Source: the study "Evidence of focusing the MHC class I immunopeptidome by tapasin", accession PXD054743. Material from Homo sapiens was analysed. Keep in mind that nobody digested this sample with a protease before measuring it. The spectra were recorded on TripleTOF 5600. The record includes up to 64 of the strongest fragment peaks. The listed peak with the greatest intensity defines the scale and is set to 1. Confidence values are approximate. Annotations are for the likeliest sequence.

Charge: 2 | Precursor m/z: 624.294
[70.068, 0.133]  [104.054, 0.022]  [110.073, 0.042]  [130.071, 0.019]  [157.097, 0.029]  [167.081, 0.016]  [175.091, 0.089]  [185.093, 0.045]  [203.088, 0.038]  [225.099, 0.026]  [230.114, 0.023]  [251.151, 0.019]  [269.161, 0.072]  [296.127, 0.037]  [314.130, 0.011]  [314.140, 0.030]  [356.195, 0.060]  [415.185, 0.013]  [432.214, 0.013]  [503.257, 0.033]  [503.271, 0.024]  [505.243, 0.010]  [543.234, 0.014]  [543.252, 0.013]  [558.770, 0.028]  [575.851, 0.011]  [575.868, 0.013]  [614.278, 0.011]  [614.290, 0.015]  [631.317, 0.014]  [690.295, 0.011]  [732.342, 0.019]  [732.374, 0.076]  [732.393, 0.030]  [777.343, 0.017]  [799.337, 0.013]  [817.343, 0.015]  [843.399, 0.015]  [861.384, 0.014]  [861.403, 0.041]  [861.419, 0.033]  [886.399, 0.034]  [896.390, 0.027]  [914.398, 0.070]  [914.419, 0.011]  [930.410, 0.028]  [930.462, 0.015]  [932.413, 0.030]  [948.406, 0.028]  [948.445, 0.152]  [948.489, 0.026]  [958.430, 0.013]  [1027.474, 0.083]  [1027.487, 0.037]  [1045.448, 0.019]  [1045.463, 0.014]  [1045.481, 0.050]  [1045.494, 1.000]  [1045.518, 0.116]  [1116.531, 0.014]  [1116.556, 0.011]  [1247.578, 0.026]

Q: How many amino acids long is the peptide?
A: The peptide has 11 residues.

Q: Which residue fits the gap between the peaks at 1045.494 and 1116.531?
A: The gap comes to 71.037. The residue that fits is alanine (A), residue mass 71.037.

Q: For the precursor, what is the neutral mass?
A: (m/z − 1.00728) × 2 = 1246.573 Da.

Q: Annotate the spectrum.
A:
269.161 y2 +HL
356.195 y3 +S
503.257 y4 +F
631.317 y5 +Q
732.374 y6 +T
861.403 y7 +E
948.445 y8 +S
1045.494 y9 +P
1116.531 y10 +A
558.770 y10^2
203.088 b2 +MA
251.151 y2-H2O
614.290 y5-NH3
843.399 y7-H2O
1027.487 y9-H2O
175.091 a2
1247.578 prec
157.097 int PS-CO
167.081 int PS-H2O
185.093 int PS
225.099 int SH
230.114 int TQ
415.185 int PSET
70.068 immonium P
104.054 immonium M
110.073 immonium H

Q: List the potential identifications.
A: {"MAPSETQFSHL": "99%"}

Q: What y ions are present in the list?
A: y2, y3, y4, y5, y6, y7, y8, y9 and y10.

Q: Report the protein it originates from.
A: Germinal center-associated signaling and motility protein (GCSAM, Q8N6F7), residues 168 to 178.

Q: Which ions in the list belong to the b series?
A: b2.

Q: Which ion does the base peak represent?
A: mz=1045.494; ion=y9; description=the last 9 residues (PSETQFSHL), charge 1+